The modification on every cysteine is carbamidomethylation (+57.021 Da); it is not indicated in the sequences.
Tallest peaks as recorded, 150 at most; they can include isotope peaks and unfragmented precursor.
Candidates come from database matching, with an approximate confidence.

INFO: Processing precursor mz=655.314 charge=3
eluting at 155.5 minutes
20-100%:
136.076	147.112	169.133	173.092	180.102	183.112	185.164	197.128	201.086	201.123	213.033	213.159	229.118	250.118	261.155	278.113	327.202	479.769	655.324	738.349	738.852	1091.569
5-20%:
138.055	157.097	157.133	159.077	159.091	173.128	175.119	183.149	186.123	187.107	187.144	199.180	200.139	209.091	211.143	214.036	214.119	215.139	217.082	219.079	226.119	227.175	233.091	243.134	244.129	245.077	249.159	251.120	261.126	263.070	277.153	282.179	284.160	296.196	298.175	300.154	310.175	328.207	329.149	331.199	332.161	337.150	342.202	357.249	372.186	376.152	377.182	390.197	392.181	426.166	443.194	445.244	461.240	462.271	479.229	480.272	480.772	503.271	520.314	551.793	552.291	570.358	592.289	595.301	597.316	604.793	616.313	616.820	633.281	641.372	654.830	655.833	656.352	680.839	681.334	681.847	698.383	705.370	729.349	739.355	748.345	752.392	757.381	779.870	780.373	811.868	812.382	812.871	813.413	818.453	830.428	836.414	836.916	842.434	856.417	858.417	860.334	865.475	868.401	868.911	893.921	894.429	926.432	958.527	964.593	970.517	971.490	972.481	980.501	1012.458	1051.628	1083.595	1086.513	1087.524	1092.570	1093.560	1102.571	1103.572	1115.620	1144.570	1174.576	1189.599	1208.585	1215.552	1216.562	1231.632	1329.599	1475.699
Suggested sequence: LDLM(ox)DEGTDARDILENK - 99%
Modifications: oxidation on M4
Molecular formula: C80H134N22O33S
Intensity explained: 22%
Order taken from the database: L1-D2, G7-D9, A10-L14
Fragment matches:
201.123,a2
229.118,b2
261.155,y2
738.349,y13++
479.769,y8++
147.112,y1
738.852,y13++ iso1
342.202,b3
780.373,y14-CH4SO++ iso1
680.839,y12++
616.313,y11++
372.186,y3-H2O
244.129,y2-NH3
739.355,y13++ iso2
958.527,y8
779.870,y14-CH4SO++
616.820,y11++ iso1
811.868,y14++
729.349,y13-H2O++
480.272,y8++ iso1
390.197,y3
836.414,y15-CH4SO++
376.152,int(DLM(ox))
836.916,y15-CH4SO++ iso1
868.401,y15++
1231.632,y11
1475.699,y13
480.772,y8++ iso2

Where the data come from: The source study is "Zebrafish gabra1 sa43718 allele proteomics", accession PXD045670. The sample analysed here came from Danio rerio. Conditions of this sample: material: whole brain homogenate. For digestion, trypsin was used. For these measurements the instrument was Q Exactive.